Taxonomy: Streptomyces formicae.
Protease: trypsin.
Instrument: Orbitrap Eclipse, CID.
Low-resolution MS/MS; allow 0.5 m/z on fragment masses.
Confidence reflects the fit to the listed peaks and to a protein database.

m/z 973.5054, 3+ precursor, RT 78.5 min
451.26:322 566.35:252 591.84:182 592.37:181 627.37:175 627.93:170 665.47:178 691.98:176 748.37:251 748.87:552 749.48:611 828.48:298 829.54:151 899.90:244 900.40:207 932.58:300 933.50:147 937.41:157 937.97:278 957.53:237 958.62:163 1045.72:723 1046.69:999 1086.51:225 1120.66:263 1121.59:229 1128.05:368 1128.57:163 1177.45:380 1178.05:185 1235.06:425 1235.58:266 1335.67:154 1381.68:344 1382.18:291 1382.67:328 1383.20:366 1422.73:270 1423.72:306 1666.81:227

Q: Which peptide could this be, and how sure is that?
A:
1) (tmtpro)-QLSDALLHAGADSGSAYEYVDK(tmtpro) - 99%

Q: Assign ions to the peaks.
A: y1 at 451.26, y2 at 566.35, b8^2 at 591.84, b9^2 at 627.37, y3 at 665.47, b4 at 748.37, b12^2 at 748.87, y4 at 828.48, y4 isotope at 829.54, b16^2 at 899.90, b6 at 932.58, b6 isotope at 933.50, y15^2 at 937.41, y5 at 957.53, y5 isotope at 958.62, b7 at 1045.72, y18^2 at 1086.51, y6 at 1120.66, y6 isotope at 1121.59, b20^2 at 1177.45, y20-18^2 at 1178.05, b21^2 at 1235.06, b9-18 or y21-17^2 at 1235.58, y9 at 1335.67, b11 at 1381.68, y10 at 1422.73

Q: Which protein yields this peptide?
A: Peptidase M6-like domain-containing protein (KY5_8028c, A0A291QND1), residues 518 to 539.